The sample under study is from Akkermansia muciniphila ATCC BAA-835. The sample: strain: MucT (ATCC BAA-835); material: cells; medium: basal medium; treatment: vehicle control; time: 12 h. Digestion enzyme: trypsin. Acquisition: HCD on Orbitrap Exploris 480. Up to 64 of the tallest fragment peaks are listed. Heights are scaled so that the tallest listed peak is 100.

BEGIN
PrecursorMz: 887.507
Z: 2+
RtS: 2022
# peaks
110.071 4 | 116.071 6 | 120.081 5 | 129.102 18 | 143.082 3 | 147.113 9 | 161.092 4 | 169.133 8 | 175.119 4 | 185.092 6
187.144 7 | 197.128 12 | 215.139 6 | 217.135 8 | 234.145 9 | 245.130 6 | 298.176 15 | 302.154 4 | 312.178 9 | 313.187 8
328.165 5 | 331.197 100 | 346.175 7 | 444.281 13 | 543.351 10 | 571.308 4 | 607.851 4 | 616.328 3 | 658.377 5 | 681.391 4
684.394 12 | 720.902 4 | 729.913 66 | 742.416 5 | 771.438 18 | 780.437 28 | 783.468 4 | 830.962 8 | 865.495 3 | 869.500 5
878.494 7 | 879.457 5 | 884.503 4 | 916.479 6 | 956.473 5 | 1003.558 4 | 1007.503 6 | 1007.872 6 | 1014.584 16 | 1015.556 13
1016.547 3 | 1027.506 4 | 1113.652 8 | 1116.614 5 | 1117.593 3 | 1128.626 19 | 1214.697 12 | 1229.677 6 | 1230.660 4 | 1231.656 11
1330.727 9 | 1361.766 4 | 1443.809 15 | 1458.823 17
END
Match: ITTPFTVKDIDVLPSK
Assignment confidence: 99%
Mods: none; Calculated monoisotopic mass: 1772.9924 Da; Matched intensity: 75%; Bond coverage: 13 of 15; Taxon: Akkermansia muciniphila; Neutral mass: 1772.999 Da; Order not shown by the fragments: K8-I10
Fragment matches: y1 = 147.113, y2 = 234.145, y3 = 331.197, y4 = 444.281, y5 = 543.351, y6 = 658.377, y9 = 1014.584, y10 = 1113.652, y11 = 1214.697, y11^2 = 607.851, y12 = 1361.766, y12^2 = 681.391, y13 = 1458.823, y13^2 = 729.913, y14^2 = 780.437, y15^2 = 830.962, b2 = 215.139, b11 = 1231.656, b11^2 = 616.328, b12 = 1330.727, b13 = 1443.809, y1-18 = 129.102, y3-18 = 313.187, y13-18^2 = 720.902, y14-18^2 = 771.438, b2-18 = 197.128, b3-18 = 298.176, b7-18 = 742.416, a2 = 187.144, p-18^2 = 878.494, int PS = 185.092, int PF-28 = 217.135, int PF = 245.130, int TPF-18 = 328.165, int TPF = 346.175, imm F = 120.081